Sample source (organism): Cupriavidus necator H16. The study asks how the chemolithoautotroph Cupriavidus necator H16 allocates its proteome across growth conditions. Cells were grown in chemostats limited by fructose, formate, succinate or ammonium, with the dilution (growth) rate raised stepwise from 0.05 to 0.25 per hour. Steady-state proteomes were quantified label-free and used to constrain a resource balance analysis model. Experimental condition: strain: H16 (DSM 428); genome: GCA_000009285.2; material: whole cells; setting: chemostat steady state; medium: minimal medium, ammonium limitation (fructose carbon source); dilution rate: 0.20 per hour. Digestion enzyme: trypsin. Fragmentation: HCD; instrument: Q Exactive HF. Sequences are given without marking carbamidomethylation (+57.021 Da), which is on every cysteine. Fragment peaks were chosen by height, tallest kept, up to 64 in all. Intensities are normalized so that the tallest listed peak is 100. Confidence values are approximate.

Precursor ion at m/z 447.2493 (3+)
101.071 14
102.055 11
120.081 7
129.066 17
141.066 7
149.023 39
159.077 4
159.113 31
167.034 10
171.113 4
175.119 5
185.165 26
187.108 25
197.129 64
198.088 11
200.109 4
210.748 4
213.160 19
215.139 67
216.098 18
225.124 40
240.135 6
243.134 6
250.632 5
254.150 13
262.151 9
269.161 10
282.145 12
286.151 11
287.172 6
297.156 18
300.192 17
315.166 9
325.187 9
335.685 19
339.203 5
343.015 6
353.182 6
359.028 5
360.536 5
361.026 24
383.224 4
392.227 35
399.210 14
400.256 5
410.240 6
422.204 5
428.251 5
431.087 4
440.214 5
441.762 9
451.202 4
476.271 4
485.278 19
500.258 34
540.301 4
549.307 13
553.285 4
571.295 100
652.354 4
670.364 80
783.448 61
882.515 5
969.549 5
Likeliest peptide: ELGASVLVATHSR - firm, 99%
Monoisotopic mass: 1338.7256 Da
Matched intensity: 75%
Bond coverage: 10 of 12
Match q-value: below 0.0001
Protein: N-Formylglutamate amidohydrolase (hutG1, Q0K7D3)
Species: Cupriavidus necator
Order not fixed by the main ion series: E1-L2, G3-A4
Fragment ions: {"GA-CO internal": 101.071, "a1": 102.055, "GA internal": 129.066, "AS-H2O internal": 141.066, "AS internal": 159.077, "SV-CO internal": 159.113, "LG internal": 171.113, "y1": 175.119, "VL-CO internal": 185.165, "SV internal": 187.108, "GAS-H2O internal": 198.088, "y3 2+": 200.109, "VL internal": 213.160, "a2": 215.139, "GAS internal": 216.098, "b2-H2O": 225.124, "b2": 243.134, "y4 2+": 250.632, "y2": 262.151, "b3-H2O": 282.145, "y5 2+": 286.151, "SVL internal": 300.192, "GASV internal": 315.166, "y6 2+": 335.685, "b4-H2O": 353.182, "y7-H2O 2+": 383.224, "y7 2+": 392.227, "y3": 399.210, "b5-H2O": 440.214, "y8 2+": 441.762, "y9-H2O 2+": 476.271, "y9 2+": 485.278, "y4": 500.258, "y11-H2O 2+": 540.301, "y11 2+": 549.307, "y5-H2O": 553.285, "y5": 571.295, "y6": 670.364, "y7": 783.448, "y8": 882.515, "y9": 969.549}